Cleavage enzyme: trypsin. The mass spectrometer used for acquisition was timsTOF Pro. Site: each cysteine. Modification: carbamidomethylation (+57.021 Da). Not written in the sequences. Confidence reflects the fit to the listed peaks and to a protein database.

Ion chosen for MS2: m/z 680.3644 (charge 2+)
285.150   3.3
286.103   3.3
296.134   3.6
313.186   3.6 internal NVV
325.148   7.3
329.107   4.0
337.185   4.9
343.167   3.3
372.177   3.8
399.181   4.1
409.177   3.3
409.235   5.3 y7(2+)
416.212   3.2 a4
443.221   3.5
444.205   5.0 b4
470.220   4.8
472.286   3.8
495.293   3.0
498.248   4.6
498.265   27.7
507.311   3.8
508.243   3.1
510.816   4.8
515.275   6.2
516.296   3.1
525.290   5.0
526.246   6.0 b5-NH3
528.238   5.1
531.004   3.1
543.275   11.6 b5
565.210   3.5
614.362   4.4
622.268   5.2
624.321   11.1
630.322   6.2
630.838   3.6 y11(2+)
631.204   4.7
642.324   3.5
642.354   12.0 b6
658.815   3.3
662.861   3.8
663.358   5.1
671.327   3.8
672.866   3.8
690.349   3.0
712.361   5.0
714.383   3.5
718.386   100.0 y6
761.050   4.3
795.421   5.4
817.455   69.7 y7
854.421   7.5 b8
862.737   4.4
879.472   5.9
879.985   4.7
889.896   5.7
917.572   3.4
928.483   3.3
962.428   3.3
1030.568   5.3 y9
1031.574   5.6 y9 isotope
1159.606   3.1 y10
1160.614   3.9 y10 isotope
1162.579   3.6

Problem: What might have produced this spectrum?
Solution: VTENVVPDFAIR, 99%

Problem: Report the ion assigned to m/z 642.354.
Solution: m/z 642.354 is labelled b6, which refers to the first 6 residues (VTENVV), charge 1+.

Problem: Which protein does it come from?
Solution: RNA polymerase, sigma 54 subunit, RpoN/SigL (SAMN05444388_111105, A0A1M5TF68), residues 269 to 280; the same sequence is also encoded elsewhere (other genes: 1).

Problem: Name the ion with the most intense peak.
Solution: That's y6 at m/z 718.386, in other words the last 6 residues (PDFAIR), charge 1+.